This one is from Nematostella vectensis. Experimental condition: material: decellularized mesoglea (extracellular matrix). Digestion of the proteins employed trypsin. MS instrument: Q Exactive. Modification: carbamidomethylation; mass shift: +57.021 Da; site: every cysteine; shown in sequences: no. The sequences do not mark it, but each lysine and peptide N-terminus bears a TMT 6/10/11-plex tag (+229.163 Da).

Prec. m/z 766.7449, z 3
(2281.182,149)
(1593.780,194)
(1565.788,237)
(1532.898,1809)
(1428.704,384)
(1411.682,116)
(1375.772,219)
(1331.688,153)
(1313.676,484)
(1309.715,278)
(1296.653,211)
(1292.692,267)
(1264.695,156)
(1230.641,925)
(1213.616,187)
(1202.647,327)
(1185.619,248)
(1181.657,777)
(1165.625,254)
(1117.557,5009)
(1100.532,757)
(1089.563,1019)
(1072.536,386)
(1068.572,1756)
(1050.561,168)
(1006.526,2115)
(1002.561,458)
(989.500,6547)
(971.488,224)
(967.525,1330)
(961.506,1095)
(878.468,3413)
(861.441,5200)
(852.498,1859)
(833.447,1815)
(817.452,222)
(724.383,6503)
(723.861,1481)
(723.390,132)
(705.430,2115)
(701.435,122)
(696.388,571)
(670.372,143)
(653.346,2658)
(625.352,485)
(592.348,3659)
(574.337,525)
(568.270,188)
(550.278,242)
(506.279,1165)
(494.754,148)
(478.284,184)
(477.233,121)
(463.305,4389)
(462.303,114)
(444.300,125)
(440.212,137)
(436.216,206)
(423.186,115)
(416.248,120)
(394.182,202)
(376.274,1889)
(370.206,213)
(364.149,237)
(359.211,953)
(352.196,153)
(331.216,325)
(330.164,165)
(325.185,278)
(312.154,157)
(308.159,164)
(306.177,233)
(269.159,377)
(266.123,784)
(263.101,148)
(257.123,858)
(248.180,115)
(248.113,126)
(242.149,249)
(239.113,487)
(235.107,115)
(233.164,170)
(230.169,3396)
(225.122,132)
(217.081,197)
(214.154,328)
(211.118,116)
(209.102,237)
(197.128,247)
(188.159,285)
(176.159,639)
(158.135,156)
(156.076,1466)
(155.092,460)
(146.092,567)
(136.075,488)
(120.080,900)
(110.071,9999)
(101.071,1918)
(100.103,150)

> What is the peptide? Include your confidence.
{"EFFAHQQLTDFLESK": "99%"}

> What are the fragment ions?
376.274 -> y1 +K, 463.305 -> y2 +S, 592.348 -> y3 +E, 705.430 -> y4 +L, 852.498 -> y5 +F, 967.525 -> y6 +D, 1068.572 -> y7 +T, 1181.657 -> y8 +L, 1309.715 -> y9 +Q, 359.211 -> b1 +E, 506.279 -> b2 +F, 653.346 -> b3 +F, 724.383 -> b4 +A, 861.441 -> b5 +H, 989.500 -> b6 +Q, 1117.557 -> b7 +Q, 1230.641 -> b8 +L, 1331.688 -> b9 +T, 723.861 -> b10^2 +D, 1593.780 -> b11 +F, 574.337 -> y3-H2O, 1050.561 -> y7-H2O, 1292.692 -> y9-NH3, 961.506 -> y14-H2O^2, 971.488 -> b6-H2O, 1100.532 -> b7-NH3, 550.278 -> b7-H2O^2, 1213.616 -> b8-NH3, 1313.676 -> b9-H2O, 1428.704 -> b10-H2O, 331.216 -> a1, 478.284 -> a2, 625.352 -> a3, 696.388 -> a4, 833.447 -> a5, 1089.563 -> a7, 1202.647 -> a8, 1565.788 -> a11, 209.102 -> internal AH, 214.154 -> internal QL-CO, 217.081 -> internal TD, 235.107 -> internal DF-CO, 242.149 -> internal QL, 257.123 -> internal QQ, 263.101 -> internal DF, 266.123 -> internal HQ, 312.154 -> internal LTD-H2O, 330.164 -> internal LTD, 364.149 -> internal TDF, 370.206 -> internal QQL, 394.182 -> internal HQQ, 477.233 -> internal LTDF, 101.071 -> immonium Q, 110.071 -> immonium H, 120.080 -> immonium F, 230.169 -> cleaved tag

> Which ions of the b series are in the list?
b1, b2, b3, b4, b5, b6, b7, b8, b9, b10 and b11.

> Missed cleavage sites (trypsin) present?
No missed sites.

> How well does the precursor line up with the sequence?
Calc. m/z 766.7439, error +1.3 ppm.

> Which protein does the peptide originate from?
Peptidase M20 domain-containing protein 2 (NEMVEDRAFT_v1g227851, A7RFH7), residues 39 to 53.